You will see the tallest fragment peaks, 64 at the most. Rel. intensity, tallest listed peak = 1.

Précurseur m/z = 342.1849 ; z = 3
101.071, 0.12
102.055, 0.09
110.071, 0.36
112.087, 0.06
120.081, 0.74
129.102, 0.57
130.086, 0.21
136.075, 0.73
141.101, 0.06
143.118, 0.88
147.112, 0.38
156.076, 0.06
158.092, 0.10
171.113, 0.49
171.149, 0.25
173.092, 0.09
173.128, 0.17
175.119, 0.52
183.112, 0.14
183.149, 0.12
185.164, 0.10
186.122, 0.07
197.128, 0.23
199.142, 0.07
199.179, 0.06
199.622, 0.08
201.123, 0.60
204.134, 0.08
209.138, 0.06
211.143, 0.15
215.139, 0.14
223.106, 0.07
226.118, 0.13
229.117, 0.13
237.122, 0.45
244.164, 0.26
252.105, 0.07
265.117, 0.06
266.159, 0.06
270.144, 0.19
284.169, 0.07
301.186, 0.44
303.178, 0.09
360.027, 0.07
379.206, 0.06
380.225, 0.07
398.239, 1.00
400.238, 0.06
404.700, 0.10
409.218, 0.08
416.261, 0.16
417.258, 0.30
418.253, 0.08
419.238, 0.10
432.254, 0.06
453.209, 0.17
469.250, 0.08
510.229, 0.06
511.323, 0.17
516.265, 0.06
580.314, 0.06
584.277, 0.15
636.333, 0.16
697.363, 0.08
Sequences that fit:
* VVELDANHK	90%
Monoisotopic mass: 1023.5349 Da
Intensity explained: 19%
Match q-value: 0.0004
Precursor neutral mass: 1023.533 Da
Assignments: imm. E (102.055); imm. H (110.071); y1-H2O (129.102); y1-NH3 (130.086); y1 (147.112); a2 (171.149); b2 (199.142); y2-H2O (266.159); y2 (284.169); y7-H2O^2 (404.700); y4 (469.250); y5 (584.277); y6 (697.363)

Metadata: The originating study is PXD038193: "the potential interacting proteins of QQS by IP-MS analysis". In terms of species, the sample is from Arabidopsis thaliana. Sample details: material: anthers; time: flower stage 12-15; genotype: wild type; extract: anti-FLAG immunoprecipitation. Proteolysis: trypsin. Tandem mass spectra were obtained on LTQ by means of HCD fragmentation.